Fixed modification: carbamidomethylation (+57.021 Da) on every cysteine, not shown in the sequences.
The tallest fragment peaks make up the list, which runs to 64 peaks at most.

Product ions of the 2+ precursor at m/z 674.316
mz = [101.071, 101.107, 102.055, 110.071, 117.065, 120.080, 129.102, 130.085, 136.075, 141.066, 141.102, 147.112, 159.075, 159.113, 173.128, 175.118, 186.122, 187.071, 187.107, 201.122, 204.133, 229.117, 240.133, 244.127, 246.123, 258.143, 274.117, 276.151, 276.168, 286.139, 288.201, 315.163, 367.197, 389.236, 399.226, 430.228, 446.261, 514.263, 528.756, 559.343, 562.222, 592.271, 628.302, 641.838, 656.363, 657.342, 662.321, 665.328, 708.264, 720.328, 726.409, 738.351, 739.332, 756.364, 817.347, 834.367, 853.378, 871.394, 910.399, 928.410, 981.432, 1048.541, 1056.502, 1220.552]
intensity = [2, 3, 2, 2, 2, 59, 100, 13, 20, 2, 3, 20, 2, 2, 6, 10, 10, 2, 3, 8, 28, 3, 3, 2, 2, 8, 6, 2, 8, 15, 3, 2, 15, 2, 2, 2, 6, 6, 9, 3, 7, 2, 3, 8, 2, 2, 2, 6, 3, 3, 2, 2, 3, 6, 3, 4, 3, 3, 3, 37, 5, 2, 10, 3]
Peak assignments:
- y1 +K, 147.112
- y2 +G, 204.133
- y3 +Y, 367.197
- y4 +F, 514.263
- y5 +N, 628.302
- y6 +Q, 756.364
- y7 +D, 871.394
- y8 +G, 928.410
- y9 +K, 1056.502
- y9^2, 528.756
- b6, 592.271
- b7 +Q, 720.328
- b8 +N, 834.367
- b9 +F, 981.432
- y1-H2O, 129.102
- y1-NH3, 130.085
- y2-H2O, 186.122
- y2-NH3, 187.107
- y6-NH3, 739.332
- y7-H2O, 853.378
- y8-H2O, 910.399
- b3-H2O, 274.117
- b8-NH3, 817.347
- a2, 117.065
- internal-FK, 276.168
- immonium Q, 101.071
- immonium K, 101.107
- immonium F, 120.080
- immonium Y, 136.075
Assignment: GSFKGDQNFYGK
Confidence in the match: 99%
Mods: none
Elemental formula: C61H86N16O19
Monoisotopic mass: 1346.6255 Da
Intensity explained: 74%
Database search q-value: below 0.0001
Measured neutral mass: 1346.617 Da
Order not shown by the fragments: G1-F3

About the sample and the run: This sample is of Mytilus edulis origin. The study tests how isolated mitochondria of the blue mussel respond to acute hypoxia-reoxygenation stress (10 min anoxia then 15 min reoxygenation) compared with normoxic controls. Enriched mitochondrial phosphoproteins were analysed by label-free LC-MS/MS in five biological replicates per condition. Sample conditions: material: digestive gland mitochondria; extract: phosphoprotein enrichment; treatment: hypoxia-reoxygenation (10 min anoxia, 15 min reoxygenation). Proteins were cut into peptides with trypsin. The instrument in this experiment was Q Exactive.